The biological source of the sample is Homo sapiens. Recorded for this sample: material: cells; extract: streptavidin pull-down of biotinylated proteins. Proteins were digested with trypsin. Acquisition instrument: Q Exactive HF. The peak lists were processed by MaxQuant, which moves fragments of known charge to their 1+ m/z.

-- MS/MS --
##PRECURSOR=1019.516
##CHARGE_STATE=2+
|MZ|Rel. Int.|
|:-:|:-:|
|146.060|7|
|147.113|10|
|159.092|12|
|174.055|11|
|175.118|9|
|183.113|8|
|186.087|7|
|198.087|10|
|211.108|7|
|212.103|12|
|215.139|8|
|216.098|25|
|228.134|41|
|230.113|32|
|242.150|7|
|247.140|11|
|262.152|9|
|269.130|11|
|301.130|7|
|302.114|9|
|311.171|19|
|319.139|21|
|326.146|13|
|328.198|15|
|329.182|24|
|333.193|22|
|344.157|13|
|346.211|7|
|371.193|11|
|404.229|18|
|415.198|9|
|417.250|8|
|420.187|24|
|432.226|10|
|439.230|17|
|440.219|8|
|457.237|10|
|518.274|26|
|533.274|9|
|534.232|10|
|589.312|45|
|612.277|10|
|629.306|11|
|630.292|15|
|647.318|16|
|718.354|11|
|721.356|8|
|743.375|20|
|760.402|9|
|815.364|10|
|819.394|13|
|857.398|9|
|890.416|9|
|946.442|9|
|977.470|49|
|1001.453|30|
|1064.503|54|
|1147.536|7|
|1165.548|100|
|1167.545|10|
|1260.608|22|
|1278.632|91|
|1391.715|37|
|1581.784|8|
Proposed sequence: INTQW(kyn)LLTSGTTEANAWK
ID confidence: good
Formula: C90H140N24O30
Backbone bonds with an ion: 15 of 17
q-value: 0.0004
Taxon: Streptomyces avidinii
Explained peaks: y1 = 147.113, imm(W) = 159.092, int AN = 186.087, int NT-H2O = 198.087, b2-NH3 = 211.108, int TQ-H2O = 212.103, int LT = 215.139, int NT = 216.098, b2 = 228.134, int TQ = 230.113, b3-H2O = 311.171, int QW(kyn) = 319.139, int NTQ-H2O = 326.146, b3 = 329.182, y2 = 333.193, int NTQ = 344.157, y3 = 404.229, int W(kyn)LL = 417.250, int TQW(kyn) = 420.187, int QW(kyn)L = 432.226, b4-H2O = 439.230, b4-NH3 = 440.219, b4 = 457.237, y4 = 518.274, int TQW(kyn)L = 533.274, int NTQW(kyn) = 534.232, y5 = 589.312, b5-H2O = 629.306, b5-NH3 = 630.292, b5 = 647.318, y6 = 718.354, b6-NH3 = 743.375, b6 = 760.402, y7 = 819.394, y9 = 977.470, y10 = 1064.503, y11-H2O = 1147.536, y11 = 1165.548, y12-H2O = 1260.608, y12 = 1278.632, y13 = 1391.715, y14 = 1581.784